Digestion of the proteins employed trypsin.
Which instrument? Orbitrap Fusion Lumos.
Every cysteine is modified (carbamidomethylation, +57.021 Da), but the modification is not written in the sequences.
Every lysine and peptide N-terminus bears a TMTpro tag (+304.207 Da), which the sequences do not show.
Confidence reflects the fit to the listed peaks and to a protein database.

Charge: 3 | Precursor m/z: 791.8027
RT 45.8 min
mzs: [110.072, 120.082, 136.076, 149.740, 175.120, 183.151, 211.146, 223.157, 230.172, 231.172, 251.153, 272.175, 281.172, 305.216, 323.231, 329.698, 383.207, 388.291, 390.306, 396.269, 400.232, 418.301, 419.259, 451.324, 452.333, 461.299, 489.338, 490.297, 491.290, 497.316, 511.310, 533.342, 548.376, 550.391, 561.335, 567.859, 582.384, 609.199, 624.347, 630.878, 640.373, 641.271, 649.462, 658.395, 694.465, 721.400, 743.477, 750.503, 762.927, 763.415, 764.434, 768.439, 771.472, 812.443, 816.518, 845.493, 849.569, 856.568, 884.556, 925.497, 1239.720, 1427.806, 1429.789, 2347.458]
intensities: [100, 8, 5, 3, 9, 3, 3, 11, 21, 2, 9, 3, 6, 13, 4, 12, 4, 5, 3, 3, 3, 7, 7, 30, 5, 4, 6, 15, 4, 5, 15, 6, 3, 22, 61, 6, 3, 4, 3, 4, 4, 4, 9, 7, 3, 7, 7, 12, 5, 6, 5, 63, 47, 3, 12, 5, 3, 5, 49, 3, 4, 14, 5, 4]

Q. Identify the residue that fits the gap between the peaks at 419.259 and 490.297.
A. With a residue mass of 71.037, alanine (A) matches the gap of 71.038.

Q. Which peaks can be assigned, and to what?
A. y1 451.324, y2 550.391, y3 649.462, y4 750.503, y5 849.569, b1 419.259, b2 490.297, b3 561.335, b4 658.395, b5 771.472, b6 884.556, b7^2 511.310, b8^2 567.859, b13^2 812.443, b4-H2O 640.373, b10-H2O^2 630.878, a3 533.342, a5 743.477, int PI-CO 183.151, int PI 211.146, int LH-CO 223.157, int LH 251.153, immonium H 110.072, intact tag 305.216

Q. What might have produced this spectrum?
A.
1. NAAPILHLSGMDVTVVK (confidence 99%)

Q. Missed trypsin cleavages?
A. Zero.

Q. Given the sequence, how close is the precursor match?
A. A theoretical m/z of 791.7988 puts the error at +4.9 ppm.